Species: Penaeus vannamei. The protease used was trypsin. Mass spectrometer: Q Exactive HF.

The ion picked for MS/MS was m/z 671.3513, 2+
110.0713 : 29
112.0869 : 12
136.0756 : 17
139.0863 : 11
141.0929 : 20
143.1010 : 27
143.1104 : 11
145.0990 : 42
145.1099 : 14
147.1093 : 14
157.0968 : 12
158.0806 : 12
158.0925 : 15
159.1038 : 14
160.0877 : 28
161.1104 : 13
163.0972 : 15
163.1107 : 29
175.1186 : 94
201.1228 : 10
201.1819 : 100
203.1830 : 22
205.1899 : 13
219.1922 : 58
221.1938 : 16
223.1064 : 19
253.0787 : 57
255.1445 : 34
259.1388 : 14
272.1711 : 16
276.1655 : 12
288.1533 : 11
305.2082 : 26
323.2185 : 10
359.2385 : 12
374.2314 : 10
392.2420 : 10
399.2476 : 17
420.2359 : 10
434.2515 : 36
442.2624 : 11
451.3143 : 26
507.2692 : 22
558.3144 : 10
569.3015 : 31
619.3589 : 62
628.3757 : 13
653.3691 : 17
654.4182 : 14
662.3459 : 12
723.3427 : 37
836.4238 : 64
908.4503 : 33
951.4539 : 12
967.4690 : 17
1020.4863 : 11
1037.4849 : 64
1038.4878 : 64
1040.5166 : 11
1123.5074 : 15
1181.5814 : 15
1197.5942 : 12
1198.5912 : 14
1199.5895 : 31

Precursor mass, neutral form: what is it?
From (m/z − 1.00728) × 2 we get 1340.688 Da.

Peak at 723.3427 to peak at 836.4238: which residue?
For a gap of 113.0811, the match is leucine or isoleucine (L/I), with residue mass 113.0841.

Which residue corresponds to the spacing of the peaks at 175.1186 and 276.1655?
Here the gap is 101.0469, a match for threonine (T) with its residue mass of 101.0477.

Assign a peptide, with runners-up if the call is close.
(itraq8)-ESSDLMVTR
Confidence in the match: confident, 99%

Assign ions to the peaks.
175.1186 (y1), 836.4238 (b5), 619.3589 (y5), 723.3427 (b4), 434.2515 (b1), 908.4503 (y8), 967.4690 (b6), 158.0925 (y1-NH3), 259.1388 (y2-NH3), 112.0869 (Imm-R-NH3), 662.3459 (p-H2O^2), 276.1655 (y2)

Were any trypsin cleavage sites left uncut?
Count: 0.

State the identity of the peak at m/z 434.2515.
The ion b1 accounts for m/z 434.2515: the first residue (E), charge 1+.

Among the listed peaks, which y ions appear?
y1, y2, y5 and y8.